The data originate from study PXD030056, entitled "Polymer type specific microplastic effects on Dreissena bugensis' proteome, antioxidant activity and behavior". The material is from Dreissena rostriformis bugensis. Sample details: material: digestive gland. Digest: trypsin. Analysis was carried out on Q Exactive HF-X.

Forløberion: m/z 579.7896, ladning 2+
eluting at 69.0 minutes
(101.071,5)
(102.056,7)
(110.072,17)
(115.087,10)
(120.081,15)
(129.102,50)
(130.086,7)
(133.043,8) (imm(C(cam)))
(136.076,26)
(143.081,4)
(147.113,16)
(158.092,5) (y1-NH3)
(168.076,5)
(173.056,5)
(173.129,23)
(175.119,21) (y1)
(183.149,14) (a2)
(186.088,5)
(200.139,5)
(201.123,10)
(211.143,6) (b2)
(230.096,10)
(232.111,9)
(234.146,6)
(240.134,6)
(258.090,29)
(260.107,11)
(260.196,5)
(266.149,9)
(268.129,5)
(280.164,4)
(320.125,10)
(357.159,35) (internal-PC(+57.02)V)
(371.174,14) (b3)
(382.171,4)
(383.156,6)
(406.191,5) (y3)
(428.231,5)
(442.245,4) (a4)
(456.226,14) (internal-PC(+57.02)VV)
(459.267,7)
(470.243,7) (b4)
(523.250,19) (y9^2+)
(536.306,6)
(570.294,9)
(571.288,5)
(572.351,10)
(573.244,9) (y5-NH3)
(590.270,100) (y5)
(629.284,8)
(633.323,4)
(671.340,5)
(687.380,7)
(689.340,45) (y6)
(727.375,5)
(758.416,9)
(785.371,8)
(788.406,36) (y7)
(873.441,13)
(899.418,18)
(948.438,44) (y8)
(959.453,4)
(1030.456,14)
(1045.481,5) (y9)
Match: LPC(+57.02)VVPSAC(+57.02)R [0.99]
PTMs: carbamidomethylation on C3 and carbamidomethylation on C9; Formula: C48H83N15O14S2; Calculated monoisotopic mass: 1157.5685 Da; Explained intensity: 46%; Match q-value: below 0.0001; Protein match: NodB homology domain-containing protein (DPMN_078221, A0A9D3YQQ3); Residues whose order the peaks leave open: P6-S7, A8-C9